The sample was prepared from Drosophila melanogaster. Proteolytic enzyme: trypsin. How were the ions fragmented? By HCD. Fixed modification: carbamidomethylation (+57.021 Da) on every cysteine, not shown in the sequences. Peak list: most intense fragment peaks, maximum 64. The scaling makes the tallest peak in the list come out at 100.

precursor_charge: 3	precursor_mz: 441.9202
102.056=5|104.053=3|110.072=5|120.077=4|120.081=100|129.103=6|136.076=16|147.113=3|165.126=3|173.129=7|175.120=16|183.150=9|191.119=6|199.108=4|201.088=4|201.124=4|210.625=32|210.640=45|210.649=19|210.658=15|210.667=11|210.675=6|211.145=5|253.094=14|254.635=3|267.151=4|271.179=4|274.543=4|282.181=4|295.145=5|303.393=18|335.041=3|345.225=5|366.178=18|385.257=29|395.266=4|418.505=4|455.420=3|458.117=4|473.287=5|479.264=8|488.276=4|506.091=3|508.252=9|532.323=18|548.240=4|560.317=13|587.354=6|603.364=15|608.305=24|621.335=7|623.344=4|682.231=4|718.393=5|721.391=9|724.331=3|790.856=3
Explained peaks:
m/z 120.081: imm F
m/z 385.257: y3
m/z 608.305: b5
m/z 532.323: y4
m/z 366.178: b3
m/z 175.120: y1
m/z 603.364: y5
m/z 253.094: b2
m/z 183.150: int PL-CO
m/z 721.391: b6
m/z 479.264: b4
m/z 211.145: int PL
m/z 102.056: imm E
m/z 110.072: imm H
m/z 271.179: y2-NH3
Sequence: DHIIEIAFPLR
Certainty: 0.99
Other possibilities: none
PTMs: none | Formula: C62H98N16O16 | Precursor mass error: +3.1 ppm | Intensity explained: 46% | Backbone bonds with an ion: 8 of 10 | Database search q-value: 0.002 | Protein match: Glutamate dehydrogenase, mitochondrial (Gdh, P54385) | Cleavage: one end was not made by the enzyme